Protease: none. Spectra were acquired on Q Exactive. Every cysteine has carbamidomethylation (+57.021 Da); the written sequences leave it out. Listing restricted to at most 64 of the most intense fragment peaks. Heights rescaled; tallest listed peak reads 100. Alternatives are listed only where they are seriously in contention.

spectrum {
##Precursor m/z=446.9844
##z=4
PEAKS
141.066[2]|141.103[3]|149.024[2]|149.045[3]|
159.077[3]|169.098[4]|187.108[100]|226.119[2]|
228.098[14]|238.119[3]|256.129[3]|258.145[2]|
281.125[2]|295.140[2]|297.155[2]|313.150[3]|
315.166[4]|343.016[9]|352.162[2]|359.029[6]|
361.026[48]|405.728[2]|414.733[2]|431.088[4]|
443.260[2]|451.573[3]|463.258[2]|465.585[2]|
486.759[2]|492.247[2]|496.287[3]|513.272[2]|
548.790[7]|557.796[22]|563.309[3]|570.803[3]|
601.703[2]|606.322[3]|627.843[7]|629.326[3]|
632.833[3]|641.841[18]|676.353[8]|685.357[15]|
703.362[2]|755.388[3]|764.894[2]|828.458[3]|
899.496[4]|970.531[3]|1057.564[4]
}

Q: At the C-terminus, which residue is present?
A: The residue is alanine (A).

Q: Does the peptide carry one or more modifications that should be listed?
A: Negative.

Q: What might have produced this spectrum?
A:
1) KADKADKAAASGPASASAPA [very high, 99%]

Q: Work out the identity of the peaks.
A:
141.066 → AS-H2O internal
159.077 → AS internal
169.098 → y2-H2O
187.108 → y2
226.119 → GPA internal
238.119 → PAS-H2O internal
256.129 → PAS internal
258.145 → y3
297.155 → b3-H2O
313.150 → ASGP internal
315.166 → b3
405.728 → b8-H2O 2+
414.733 → b8 2+
443.260 → b4
496.287 → b5-H2O
548.790 → b12-H2O 2+
557.796 → b12 2+
606.322 → b13 2+
629.326 → b6
632.833 → b14-H2O 2+
641.841 → b14 2+
676.353 → b15-H2O 2+
685.357 → b15 2+
755.388 → b17-H2O 2+
828.458 → b8
899.496 → b9
970.531 → b10
1057.564 → b11

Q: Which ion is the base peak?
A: The annotation at m/z 187.108 is y2, which stands for the last 2 residues (PA), charge 1+.

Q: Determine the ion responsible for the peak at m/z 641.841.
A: The m/z 641.841 peak is b14 2+, meaning the first 14 residues (KADKADKAAASGPA), charge 2+.

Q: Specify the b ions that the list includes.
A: b3, b4, b6, b8, b9, b10, b11, b12, b13, b14 and b15.